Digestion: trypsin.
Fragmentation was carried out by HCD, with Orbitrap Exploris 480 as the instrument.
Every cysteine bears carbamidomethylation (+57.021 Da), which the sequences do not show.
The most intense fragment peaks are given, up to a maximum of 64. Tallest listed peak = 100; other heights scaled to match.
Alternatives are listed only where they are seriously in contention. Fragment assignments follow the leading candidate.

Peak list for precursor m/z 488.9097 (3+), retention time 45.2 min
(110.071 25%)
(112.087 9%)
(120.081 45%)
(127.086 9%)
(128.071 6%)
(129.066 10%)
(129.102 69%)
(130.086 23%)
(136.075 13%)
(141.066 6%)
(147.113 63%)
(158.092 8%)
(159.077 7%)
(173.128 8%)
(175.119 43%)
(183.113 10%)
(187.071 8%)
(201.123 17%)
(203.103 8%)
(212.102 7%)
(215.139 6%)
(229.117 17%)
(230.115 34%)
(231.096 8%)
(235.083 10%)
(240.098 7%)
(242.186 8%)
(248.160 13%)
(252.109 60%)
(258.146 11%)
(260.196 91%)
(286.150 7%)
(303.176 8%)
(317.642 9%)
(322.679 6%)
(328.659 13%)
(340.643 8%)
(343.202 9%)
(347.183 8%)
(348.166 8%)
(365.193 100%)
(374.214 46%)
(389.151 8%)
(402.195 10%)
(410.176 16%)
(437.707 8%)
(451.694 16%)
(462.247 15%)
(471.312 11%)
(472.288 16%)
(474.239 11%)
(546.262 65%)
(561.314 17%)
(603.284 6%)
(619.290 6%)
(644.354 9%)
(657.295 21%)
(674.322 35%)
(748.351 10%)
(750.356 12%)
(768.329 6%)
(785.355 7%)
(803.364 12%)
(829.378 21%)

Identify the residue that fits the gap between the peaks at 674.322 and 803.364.
The interval measures 129.042 and matches glutamate (E), residue mass 129.043.

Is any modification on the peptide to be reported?
No modification to report.

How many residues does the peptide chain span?
Number of residues: 13.

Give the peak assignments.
{"110.071": "immonium H", "112.087": "immonium R-NH3", "158.092": "y1-NH3", "159.077": "internal-DA-CO", "173.128": "internal-VT-CO", "175.119": "y1", "183.113": "internal-VT-H2O", "187.071": "internal-DA", "201.123": "internal-VT", "203.103": "internal-TE-CO", "231.096": "internal-TE", "235.083": "b2-NH3", "252.109": "b2", "286.150": "y2-NH3", "303.176": "y2", "322.679": "b6-H2O²⁺", "328.659": "y6-H2O²⁺", "347.183": "b3-H2O", "348.166": "b3-NH3", "365.193": "b3", "374.214": "y3", "462.247": "b4", "546.262": "y5", "561.314": "b5", "644.354": "b6-H2O", "657.295": "y6-NH3", "674.322": "y6", "785.355": "y7-H2O", "803.364": "y7"}

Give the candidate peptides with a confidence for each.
{"NHIPVTEQGDAQR": "secure, 99%"}

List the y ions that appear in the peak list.
y1, y2, y3, y5, y6 and y7.

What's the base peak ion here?
m/z 365.193 represents b3, namely the first 3 residues (NHI), charge 1+.

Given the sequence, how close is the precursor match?
Error in ppm: -3.0 (calculated m/z 488.9112).

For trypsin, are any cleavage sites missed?
Zero missed sites.